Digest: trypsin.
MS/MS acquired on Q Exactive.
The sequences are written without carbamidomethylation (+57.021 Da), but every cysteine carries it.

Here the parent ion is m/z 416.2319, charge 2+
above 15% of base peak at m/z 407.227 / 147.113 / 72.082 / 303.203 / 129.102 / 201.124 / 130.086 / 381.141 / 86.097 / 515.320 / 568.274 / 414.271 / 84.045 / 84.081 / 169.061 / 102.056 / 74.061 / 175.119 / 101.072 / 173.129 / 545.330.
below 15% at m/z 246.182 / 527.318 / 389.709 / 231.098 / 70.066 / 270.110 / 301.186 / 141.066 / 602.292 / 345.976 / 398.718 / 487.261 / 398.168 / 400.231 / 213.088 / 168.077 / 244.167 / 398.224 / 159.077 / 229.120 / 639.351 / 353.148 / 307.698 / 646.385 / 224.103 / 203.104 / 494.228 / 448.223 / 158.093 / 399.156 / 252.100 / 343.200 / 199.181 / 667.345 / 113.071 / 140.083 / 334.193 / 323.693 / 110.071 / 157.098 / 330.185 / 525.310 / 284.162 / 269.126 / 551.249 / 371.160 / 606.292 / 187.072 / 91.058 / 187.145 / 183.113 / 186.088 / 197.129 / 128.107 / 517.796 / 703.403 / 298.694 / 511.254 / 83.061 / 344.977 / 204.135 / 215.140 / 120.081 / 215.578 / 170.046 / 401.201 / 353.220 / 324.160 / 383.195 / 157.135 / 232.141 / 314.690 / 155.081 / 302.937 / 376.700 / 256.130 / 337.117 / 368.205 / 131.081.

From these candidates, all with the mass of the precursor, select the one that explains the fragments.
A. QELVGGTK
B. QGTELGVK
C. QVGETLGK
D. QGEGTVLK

Select B (QGTELGVK). b and y ions with a match: 2 for A, 8 for B, 3 for C and 5 for D.

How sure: almost certain, 99%
Fragment matches: 72.08 (Imm-V) | 74.06 (Imm-T) | 84.05 (Imm-E-H2O) | 84.08 (Imm-K-NH3) | 86.10 (Imm-L/I) | 101.07 (a1) | 102.06 (Imm-E) | 129.10 (y1-H2O) | 130.09 (y1-NH3) | 131.08 (int(GT-CO)) | 141.07 (int(GT-H2O)) | 147.11 (y1) | 157.10 (int(GV)) | 158.09 (a2) | 159.08 (int(GT)) | 168.08 (b2-H2O) | 169.06 (b2-NH3) | 186.09 (b2) | 203.10 (int(TE-CO)) | 213.09 (int(TE-H2O)) | 231.10 (int(TE)) | 246.18 (y2) | 269.13 (b3-H2O) | 270.11 (b3-NH3) | 303.20 (y3) | 314.69 (y6-H2O++) | 323.69 (y6++) | 343.20 (y7-H2O++) | 398.17 (b4-H2O) | 399.16 (b4-NH3) | 401.20 (int(GTEL)) | 407.23 (parent-H2O++) | 511.25 (b5-H2O) | 527.32 (y5-H2O) | 545.33 (y5) | 568.27 (b6-H2O) | 646.39 (y6) | 667.35 (b7-H2O) | 703.40 (y7)